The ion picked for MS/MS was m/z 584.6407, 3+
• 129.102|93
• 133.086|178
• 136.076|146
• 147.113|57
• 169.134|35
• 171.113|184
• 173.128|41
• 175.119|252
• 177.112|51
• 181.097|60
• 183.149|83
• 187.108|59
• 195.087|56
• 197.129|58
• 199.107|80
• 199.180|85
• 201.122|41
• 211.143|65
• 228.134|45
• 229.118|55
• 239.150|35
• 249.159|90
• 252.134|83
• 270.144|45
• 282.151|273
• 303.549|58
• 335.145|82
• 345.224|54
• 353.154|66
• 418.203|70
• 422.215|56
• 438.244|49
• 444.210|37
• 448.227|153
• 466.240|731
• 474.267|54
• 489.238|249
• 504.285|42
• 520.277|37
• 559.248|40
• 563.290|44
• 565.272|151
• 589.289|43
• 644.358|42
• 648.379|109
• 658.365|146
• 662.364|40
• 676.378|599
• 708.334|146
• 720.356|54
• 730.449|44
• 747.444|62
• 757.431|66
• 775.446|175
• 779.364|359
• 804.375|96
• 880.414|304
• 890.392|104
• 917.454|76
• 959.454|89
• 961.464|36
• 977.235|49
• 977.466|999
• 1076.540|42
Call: HGGTIPIVPTAE[Methyl]FQDR, 90%
Modified residues: methylation on E12 | Chemical formula: C78H122N22O24 | Precursor mass error: +0.0 ppm | Intensity explained: 75% | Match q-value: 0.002 | Protein: Glutamate dehydrogenase 1, mitochondrial (GLUD1, P00366) | Position in protein: 481-496 | Protein's organism: Bos taurus
Matched peaks:
• 129.102|93 [?]
• 133.086|178 [?]
• 136.076|146 [?]
• 147.113|57 [?]
• 169.134|35 [VP-CO internal]
• 171.113|184 [PT-CO internal]
• 173.128|41 [?]
• 175.119|252 [y1]
• 177.112|51 [?]
• 181.097|60 [PT-H2O internal]
• 183.149|83 [IP-CO internal]
• 187.108|59 [?]
• 195.087|56 [b2]
• 197.129|58 [VP internal]
• 199.107|80 [PT internal]
• 199.180|85 [?]
• 201.122|41 [?]
• 211.143|65 [IP internal]
• 228.134|45 [?]
• 229.118|55 [?]
• 239.150|35 [?]
• 249.159|90 [?]
• 252.134|83 [PTA-H2O internal]
• 270.144|45 [PTA internal]
• 282.151|273 [b6²⁺]
• 303.549|58 [?]
• 335.145|82 [b4-H2O]
• 345.224|54 [?]
• 353.154|66 [b4]
• 418.203|70 [y3]
• 422.215|56 [?]
• 438.244|49 [a5]
• 444.210|37 [?]
• 448.227|153 [b5-H2O]
• 466.240|731 [b5]
• 474.267|54 [?]
• 489.238|249 [y8²⁺]
• 504.285|42 [?]
• 520.277|37 [?]
• 559.248|40 [?]
• 563.290|44 [b6]
• 565.272|151 [y4]
• 589.289|43 [?]
• 644.358|42 [?]
• 648.379|109 [a7]
• 658.365|146 [b7-H2O]
• 662.364|40 [?]
• 676.378|599 [b7]
• 708.334|146 [y5]
• 720.356|54 [?]
• 730.449|44 [?]
• 747.444|62 [?]
• 757.431|66 [b8-H2O]
• 775.446|175 [b8]
• 779.364|359 [y6]
• 804.375|96 [?]
• 880.414|304 [y7]
• 890.392|104 [?]
• 917.454|76 [?]
• 959.454|89 [y8-H2O]
• 961.464|36 [?]
• 977.235|49 [?]
• 977.466|999 [y8]
• 1076.540|42 [y9]

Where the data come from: Species of origin: Bos taurus. Experimental condition: strain: German Holstein; material: kidney cortex and medulla; medium: total mixed ration, 15% crude protein. The digest was prepared with trypsin. Instrument = Q Exactive HF.